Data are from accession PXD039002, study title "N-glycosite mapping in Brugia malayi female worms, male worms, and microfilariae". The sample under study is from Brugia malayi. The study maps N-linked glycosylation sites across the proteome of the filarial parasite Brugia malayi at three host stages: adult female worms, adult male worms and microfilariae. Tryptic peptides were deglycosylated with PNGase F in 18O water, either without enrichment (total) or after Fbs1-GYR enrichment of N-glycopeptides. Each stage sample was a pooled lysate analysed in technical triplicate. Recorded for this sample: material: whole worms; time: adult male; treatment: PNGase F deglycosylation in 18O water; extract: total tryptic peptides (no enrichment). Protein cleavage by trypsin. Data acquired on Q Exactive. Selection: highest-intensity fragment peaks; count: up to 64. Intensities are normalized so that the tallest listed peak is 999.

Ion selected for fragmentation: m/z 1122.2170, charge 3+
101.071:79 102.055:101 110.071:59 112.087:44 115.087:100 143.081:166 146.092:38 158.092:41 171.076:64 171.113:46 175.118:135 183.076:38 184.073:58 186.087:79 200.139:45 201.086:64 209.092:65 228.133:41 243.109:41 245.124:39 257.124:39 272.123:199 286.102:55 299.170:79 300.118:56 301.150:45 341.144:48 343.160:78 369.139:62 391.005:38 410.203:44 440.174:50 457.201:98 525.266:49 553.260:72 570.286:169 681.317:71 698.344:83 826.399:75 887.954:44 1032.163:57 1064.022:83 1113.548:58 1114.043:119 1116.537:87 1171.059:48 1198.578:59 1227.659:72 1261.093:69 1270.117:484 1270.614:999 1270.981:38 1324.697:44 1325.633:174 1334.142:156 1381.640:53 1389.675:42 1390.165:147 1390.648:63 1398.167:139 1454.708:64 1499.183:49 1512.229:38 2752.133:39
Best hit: AAEANLQQPTDTSTYSSSERPNELLTQAVSR
Confidence: 0.90
Close rivals: nothing close
PTMs: none
Formula: C139H226N42O55
Precursor error: +3.4 ppm
Share of listed intensity explained: 77%
Taxon: Brugia malayi
Neutral mass: 3363.629 Da
Stretches of unproven order: P9-T10, T12-R20, P21-S30
Annotation:
| m/z | ion |
|---|---|
| 101.07 | immonium Q |
| 102.06 | immonium E |
| 112.09 | immonium R-NH3 |
| 115.09 | a2 |
| 143.08 | b2 |
| 158.09 | y1-NH3 |
| 171.11 | AV internal |
| 175.12 | y1 |
| 183.08 | AE-H2O internal |
| 186.09 | AN internal |
| 200.14 | NL-CO internal |
| 201.09 | AE internal |
| 228.13 | NL internal |
| 245.12 | y2-NH3 |
| 257.12 | QQ internal |
| 272.12 | b3 |
| 299.17 | ANL internal |
| 301.15 | TQA internal |
| 341.14 | PNE internal |
| 343.16 | b4 |
| 440.17 | b5-NH3 |
| 457.20 | b5 |
| 553.26 | b6-NH3 |
| 570.29 | b6 |
| 681.32 | b7-NH3 |
| 698.34 | b7 |
| 826.40 | b8 |
| 1113.55 | y20²⁺ |
| 1114.04 | y20²⁺ isotope |
| 1116.54 | prec-NH3³⁺ |
| 1171.06 | y21²⁺ |
| 1227.66 | y11 |
| 1261.09 | y23-H2O²⁺ |
| 1270.12 | y23²⁺ |
| 1270.61 | y23²⁺ isotope |
| 1325.63 | y24-NH3²⁺ |
| 1334.14 | y24²⁺ |
| 1398.17 | y25²⁺ |
| 1454.71 | y26²⁺ |